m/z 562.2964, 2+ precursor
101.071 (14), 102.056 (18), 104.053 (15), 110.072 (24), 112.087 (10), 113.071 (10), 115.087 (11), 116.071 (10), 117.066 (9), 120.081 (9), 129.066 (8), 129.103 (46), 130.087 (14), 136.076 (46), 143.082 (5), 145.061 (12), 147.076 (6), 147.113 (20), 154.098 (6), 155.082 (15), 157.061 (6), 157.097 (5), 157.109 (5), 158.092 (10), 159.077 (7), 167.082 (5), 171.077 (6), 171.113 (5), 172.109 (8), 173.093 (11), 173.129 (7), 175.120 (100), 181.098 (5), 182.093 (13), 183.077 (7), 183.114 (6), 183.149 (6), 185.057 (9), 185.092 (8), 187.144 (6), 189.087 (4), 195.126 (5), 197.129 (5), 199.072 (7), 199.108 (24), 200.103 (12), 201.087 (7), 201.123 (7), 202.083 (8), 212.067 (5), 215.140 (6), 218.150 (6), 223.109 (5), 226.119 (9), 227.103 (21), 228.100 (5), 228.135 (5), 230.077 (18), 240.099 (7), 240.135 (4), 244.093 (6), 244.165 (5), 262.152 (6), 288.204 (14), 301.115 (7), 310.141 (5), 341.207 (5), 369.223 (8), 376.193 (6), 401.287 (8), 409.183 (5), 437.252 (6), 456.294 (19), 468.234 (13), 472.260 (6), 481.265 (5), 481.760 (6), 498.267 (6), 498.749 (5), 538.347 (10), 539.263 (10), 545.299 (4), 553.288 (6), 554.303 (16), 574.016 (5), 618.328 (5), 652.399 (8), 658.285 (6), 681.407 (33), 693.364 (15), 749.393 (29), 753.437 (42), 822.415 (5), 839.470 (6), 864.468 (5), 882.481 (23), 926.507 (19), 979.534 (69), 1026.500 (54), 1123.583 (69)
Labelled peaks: y1 at 175.12; y8 at 979.53; p at 1123.58; y6 at 753.44; immonium H at 110.07; y7 at 882.48; immonium E at 102.06; y2 at 288.20; b2 at 145.06; y4 at 538.35; y1-NH3 at 158.09; immonium R-NH3 at 112.09; a2 at 117.07; y3 at 401.29; p-H2O^2+ at 553.29; y8-NH3^2+ at 481.76; y1-H2O at 157.11; y7-H2O at 864.47; y8-H2O^2+ at 481.27
Suggested sequence: GSPETNHLIR
Assignment confidence: almost certain
Modifications: none
Molecular formula: C47H78N16O16
Calculated monoisotopic mass: 1122.5782 Da
Error: +0.1 ppm
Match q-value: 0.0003
From protein: Cell division cycle-associated protein 2 (CDCA2, Q69YH5)
Observed mass: 1122.578 Da
Order not fixed by the main ion series: G1-S2, T5-N6

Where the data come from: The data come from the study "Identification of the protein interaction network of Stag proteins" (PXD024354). Species: Homo sapiens. The study maps chromatin-bound STAG1 (SA1) interaction partners in HCT116 cells with and without acute auxin-induced RAD21 (cohesin) degradation. SA1 immunoprecipitations from untreated, auxin-treated, control siRNA and SA1 siRNA cells, plus IgG mock pulldowns, were compared by label-free quantification in three biological replicates. Recorded for this sample: strain: HCT116 RAD21-mAID-mClover OsTIR1; material: chromatin-bound protein immunoprecipitate. Proteolysis: trypsin. For these measurements the instrument was Q Exactive. Processing: isotope clusters collapsed and converted to charge 1; other peaks left as measured.